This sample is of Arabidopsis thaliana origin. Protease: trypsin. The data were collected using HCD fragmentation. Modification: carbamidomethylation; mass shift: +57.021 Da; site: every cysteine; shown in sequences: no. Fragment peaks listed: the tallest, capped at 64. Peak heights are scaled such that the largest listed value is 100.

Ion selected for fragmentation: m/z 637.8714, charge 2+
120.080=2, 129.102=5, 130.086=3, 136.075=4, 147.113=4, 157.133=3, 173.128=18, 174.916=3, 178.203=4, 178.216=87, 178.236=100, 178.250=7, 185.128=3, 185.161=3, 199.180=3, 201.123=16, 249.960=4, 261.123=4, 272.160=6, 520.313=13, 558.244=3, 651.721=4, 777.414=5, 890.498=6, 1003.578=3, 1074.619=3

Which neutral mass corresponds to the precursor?
1273.728 Da = 2 × (m/z − 1.00728).

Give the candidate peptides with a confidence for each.
SLALLEQPYIK
Confidence: firm, 99%

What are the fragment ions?
| m/z | ion |
|---|---|
| 147.113 | y1 |
| 520.313 | y4 |
| 777.414 | y6 |
| 890.498 | y7 |
| 1003.578 | y8 |
| 1074.619 | y9 |
| 201.123 | b2 |
| 272.160 | b3 |
| 129.102 | y1-H2O |
| 130.086 | y1-NH3 |
| 173.128 | a2 |
| 136.075 | Imm-Y |

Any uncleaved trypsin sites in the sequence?
No missed cleavages.

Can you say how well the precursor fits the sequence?
0.0 ppm, based on a calculated m/z of 637.8714.

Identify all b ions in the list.
b2 and b3.